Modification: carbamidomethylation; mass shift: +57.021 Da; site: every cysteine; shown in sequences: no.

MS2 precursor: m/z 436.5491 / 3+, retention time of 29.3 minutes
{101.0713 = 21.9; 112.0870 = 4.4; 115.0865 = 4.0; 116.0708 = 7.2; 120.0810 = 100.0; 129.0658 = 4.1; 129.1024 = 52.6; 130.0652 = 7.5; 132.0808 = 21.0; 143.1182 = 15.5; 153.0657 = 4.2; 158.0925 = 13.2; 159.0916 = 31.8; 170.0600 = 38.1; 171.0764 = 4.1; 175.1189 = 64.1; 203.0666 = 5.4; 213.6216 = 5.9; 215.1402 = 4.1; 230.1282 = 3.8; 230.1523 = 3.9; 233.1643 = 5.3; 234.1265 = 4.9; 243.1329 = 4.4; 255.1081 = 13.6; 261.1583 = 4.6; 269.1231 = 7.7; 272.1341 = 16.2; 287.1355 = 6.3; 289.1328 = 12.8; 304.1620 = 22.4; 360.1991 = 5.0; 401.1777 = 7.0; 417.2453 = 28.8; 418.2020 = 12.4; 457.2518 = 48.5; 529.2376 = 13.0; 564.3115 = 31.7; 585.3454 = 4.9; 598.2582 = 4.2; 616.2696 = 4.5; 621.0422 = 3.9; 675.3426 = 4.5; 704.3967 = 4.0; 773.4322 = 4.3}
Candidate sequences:
- DREQSQFLER (confidence 0.99)
Modifications: none | Monoisotopic mass: 1306.6266 Da | Precursor error: -0.8 ppm | Share of listed intensity explained: 54% | Backbone bonds with an ion: 8 of 9 | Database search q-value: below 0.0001 | Residues the ladder does not order: D1-R2
Assignments: 120.0810 [immonium F], 175.1189 [y1], 564.3115 [y4], 417.2453 [y3], 304.1620 [y2], 101.0713 [immonium Q], 272.1341 [b2], 255.1081 [b2-NH3], 158.0925 [y1-NH3], 529.2376 [b4], 401.1777 [b3], 287.1355 [y2-NH3], 233.1643 [int(FL-CO)], 261.1583 [int(FL)], 616.2696 [b5], 675.3426 [y5-NH3], 112.0870 [immonium R-NH3], 243.1329 [int(LE)], 598.2582 [b5-H2O], 215.1402 [int(LE-CO)]

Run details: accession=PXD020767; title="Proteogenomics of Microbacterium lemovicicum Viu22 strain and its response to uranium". The sample under study is from Microbacterium sp. LEw-1055. Sample conditions: strain: Viu22. The protease here was trypsin. Acquisition was done on Q Exactive HF.